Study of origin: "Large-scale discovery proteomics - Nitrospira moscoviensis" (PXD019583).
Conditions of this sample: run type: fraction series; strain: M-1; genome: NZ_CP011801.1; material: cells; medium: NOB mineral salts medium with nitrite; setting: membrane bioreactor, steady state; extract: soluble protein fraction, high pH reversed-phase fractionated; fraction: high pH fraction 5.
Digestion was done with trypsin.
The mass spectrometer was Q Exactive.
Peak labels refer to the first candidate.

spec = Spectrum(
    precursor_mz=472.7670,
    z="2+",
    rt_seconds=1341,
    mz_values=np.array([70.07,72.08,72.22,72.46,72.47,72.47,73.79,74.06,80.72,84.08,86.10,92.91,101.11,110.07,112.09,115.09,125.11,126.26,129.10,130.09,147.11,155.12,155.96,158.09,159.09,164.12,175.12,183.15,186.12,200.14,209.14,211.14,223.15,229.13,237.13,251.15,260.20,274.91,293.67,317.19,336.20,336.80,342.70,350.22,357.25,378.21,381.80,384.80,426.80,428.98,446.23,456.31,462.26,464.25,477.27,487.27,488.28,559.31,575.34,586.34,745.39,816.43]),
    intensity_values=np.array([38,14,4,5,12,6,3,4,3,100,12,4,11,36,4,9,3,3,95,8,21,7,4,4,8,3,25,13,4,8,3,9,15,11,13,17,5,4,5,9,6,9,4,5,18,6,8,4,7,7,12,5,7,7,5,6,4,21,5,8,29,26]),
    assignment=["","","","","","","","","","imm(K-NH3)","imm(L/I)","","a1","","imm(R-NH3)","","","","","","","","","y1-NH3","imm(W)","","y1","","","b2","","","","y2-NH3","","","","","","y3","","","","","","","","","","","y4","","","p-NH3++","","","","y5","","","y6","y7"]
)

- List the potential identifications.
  {"KAWLEAAR": "99%"}
Probable second peptide in the scan: HLVHVPLK, charge 2, m/z 471.79; its peaks: y1 147.11, b2 251.15, y2 260.20, b3 350.22, y3 357.25, y4 456.31, b4 487.27, b5 586.34